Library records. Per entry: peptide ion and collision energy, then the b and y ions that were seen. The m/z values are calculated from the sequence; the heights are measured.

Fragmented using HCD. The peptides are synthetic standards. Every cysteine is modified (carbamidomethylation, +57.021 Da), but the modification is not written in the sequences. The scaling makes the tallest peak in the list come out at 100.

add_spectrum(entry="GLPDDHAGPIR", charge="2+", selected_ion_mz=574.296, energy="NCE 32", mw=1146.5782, ms2=[(171.113,3,"b2"),(175.119,3,"y1"),(325.690,3,"y6^2+"),(383.204,8,"y7^2+"),(385.256,2,"y3"),(440.717,3,"y8^2+"),(442.277,9,"y4"),(489.244,100,"y9^2+"),(513.314,9,"y5"),(545.786,1,"y10^2+"),(635.278,1,"b6"),(650.373,8,"y6"),(706.315,1,"b7"),(765.400,5,"y7"),(880.427,6,"y8"),(977.480,18,"y9")])

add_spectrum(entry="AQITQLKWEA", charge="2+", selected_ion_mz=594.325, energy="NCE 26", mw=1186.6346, ms2=[(200.103,100,"b2"),(219.098,3,"y2"),(313.187,20,"b3"),(387.711,1,"y6^2+"),(392.240,1,"b7^2+"),(405.177,7,"y3"),(414.235,7,"b4"),(438.235,1,"y7^2+"),(485.279,3,"b8^2+"),(494.777,3,"y8^2+"),(533.272,21,"y4"),(542.293,5,"b5"),(549.801,15,"b9^2+"),(558.806,2,"y9^2+"),(646.356,16,"y5"),(655.377,12,"b6"),(774.414,12,"y6"),(783.472,5,"b7"),(875.462,49,"y7"),(969.552,16,"b8"),(988.546,41,"y8"),(1098.594,2,"b9"),(1116.605,1,"y9")])

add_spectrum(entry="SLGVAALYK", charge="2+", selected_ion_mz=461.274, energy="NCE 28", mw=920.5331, ms2=[(147.113,3,"y1"),(201.123,23,"b2"),(258.145,9,"b3"),(310.176,11,"y2"),(357.213,1,"b4"),(417.758,2,"y8^2+"),(423.260,5,"y3"),(494.297,5,"y4"),(565.334,19,"y5"),(664.403,7,"y6"),(721.424,100,"y7"),(834.508,1,"y8")])

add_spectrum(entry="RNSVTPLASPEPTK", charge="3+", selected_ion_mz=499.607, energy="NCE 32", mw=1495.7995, ms2=[(147.113,6,"y1"),(229.130,3,"b4^2+"),(248.160,4,"y2"),(271.151,7,"b2"),(279.653,19,"b5^2+"),(286.158,14,"y5^2+"),(328.180,10,"b6^2+"),(329.674,4,"y6^2+"),(345.213,64,"y3"),(358.183,15,"b3"),(384.722,3,"b7^2+"),(420.240,2,"b8^2+"),(457.252,35,"b4"),(463.756,1,"b9^2+"),(470.261,17,"y9^2+"),(474.256,4,"y4"),(520.785,1,"y10^2+"),(558.299,100,"b5"),(571.309,44,"y5"),(655.352,1,"b6"),(658.341,33,"y6"),(729.378,56,"y7"),(768.436,18,"b7"),(839.473,6,"b8"),(842.462,14,"y8"),(926.505,2,"b9"),(939.515,15,"y9"),(1023.558,1,"b10"),(1040.562,1,"y10")])

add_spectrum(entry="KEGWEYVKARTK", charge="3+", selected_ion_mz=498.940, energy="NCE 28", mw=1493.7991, ms2=[(147.113,2,"y1"),(238.153,2,"y4^2+"),(248.160,3,"y2"),(251.126,1,"b4^2+"),(258.145,5,"b2"),(302.200,20,"y5^2+"),(315.166,1,"b3"),(315.648,1,"b5^2+"),(351.735,11,"y6^2+"),(397.179,1,"b6^2+"),(404.262,4,"y3"),(433.266,26,"y7^2+"),(446.714,1,"b7^2+"),(475.299,41,"y4"),(497.788,7,"y8^2+"),(501.246,2,"b4"),(546.280,1,"b9^2+"),(590.827,4,"y9^2+"),(603.394,39,"y5"),(619.338,60,"y10^2+"),(624.330,1,"b10^2+"),(630.288,13,"b5"),(674.854,18,"b11^2+"),(683.859,100,"y11^2+"),(702.462,10,"y6"),(793.352,11,"b6"),(865.525,5,"y7"),(892.420,5,"b7"),(994.568,2,"y8")])

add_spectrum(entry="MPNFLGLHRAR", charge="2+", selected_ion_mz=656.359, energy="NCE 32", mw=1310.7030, ms2=[(175.119,56,"y1"),(229.101,9,"b2"),(246.156,14,"y2"),(343.143,17,"b3"),(402.257,6,"y3"),(411.756,6,"y7^2+"),(485.291,13,"y8^2+"),(490.212,24,"b4"),(539.316,12,"y4"),(542.312,20,"y9^2+"),(590.839,100,"y10^2+"),(603.296,8,"b5"),(709.422,25,"y6"),(822.506,19,"y7"),(910.460,6,"b8"),(1066.562,26,"b9"),(1083.617,12,"y9"),(1137.599,15,"b10"),(1180.670,6,"y10")])

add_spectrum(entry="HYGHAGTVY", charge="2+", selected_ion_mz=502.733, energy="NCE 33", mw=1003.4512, ms2=[(182.081,45,"y1"),(248.109,33,"b4^2+"),(281.150,18,"y2"),(283.627,26,"b5^2+"),(301.130,22,"b2"),(312.138,87,"b6^2+"),(358.151,16,"b3"),(362.662,100,"b7^2+"),(412.196,11,"b8^2+"),(495.210,37,"b4"),(566.247,16,"b5"),(623.268,17,"b6"),(647.315,3,"y6"),(704.336,5,"y7"),(724.316,31,"b7"),(823.385,8,"b8"),(867.400,6,"y8")])

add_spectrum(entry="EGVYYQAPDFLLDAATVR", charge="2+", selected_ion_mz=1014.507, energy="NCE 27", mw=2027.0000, ms2=[(175.119,8,"y1"),(187.071,5,"b2"),(286.140,18,"b3"),(375.235,5,"y3"),(446.272,4,"y4"),(449.203,10,"b4"),(517.309,12,"y5"),(609.330,2,"y11^2+"),(612.266,7,"b5"),(632.336,7,"y6"),(740.325,6,"b6"),(745.420,10,"y7"),(790.409,4,"y14^2+"),(811.362,18,"b7"),(858.504,6,"y8"),(1005.573,12,"y9"),(1217.652,100,"y11"),(1288.690,46,"y12"),(1416.748,19,"y13"),(1579.812,8,"y14")])